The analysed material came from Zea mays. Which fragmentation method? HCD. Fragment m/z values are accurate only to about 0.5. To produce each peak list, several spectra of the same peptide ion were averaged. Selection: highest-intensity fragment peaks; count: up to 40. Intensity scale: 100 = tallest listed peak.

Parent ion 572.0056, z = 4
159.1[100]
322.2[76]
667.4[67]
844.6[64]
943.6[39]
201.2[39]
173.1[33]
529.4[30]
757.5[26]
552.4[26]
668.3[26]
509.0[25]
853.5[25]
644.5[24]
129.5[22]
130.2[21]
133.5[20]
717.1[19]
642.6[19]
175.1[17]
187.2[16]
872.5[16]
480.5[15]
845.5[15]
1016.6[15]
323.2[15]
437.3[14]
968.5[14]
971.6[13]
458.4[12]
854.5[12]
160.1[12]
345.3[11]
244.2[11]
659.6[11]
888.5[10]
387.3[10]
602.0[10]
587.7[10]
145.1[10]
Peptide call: KPPLHASGGGGGWDDWDDDFR
P(correct): 0.99
Modifications: none
Molecular formula: C101H137N29O33
Calculated mass: 2283.9934 Da
Explained intensity: 51%
Order taken from the database: K1-A6, S7-G11
Interpreted peaks:
159.1[100] (immonium W)
322.2[76] (y2+)
667.4[67] (y5+)
844.6[64] (n/a)
943.6[39] (n/a)
201.2[39] (n/a)
173.1[33] (n/a)
529.4[30] (n/a)
757.5[26] (n/a)
552.4[26] (y4+)
668.3[26] (y5+ isotope)
509.0[25] (b12++)
853.5[25] (y6+)
644.5[24] (b6+)
129.5[22] (n/a)
130.2[21] (n/a)
133.5[20] (n/a)
717.1[19] (b15++)
642.6[19] (n/a)
175.1[17] (y1+)
187.2[16] (n/a)
872.5[16] (n/a)
480.5[15] (b11++)
845.5[15] (n/a)
1016.6[15] (b12+)
323.2[15] (n/a)
437.3[14] (y3+)
968.5[14] (y7+)
971.6[13] (n/a)
458.4[12] (n/a)
854.5[12] (y6+ isotope)
160.1[12] (n/a)
345.3[11] (n/a)
244.2[11] (n/a)
659.6[11] (b14++)
888.5[10] (n/a)
387.3[10] (n/a)
602.0[10] (b13++)
587.7[10] (n/a)
145.1[10] (n/a)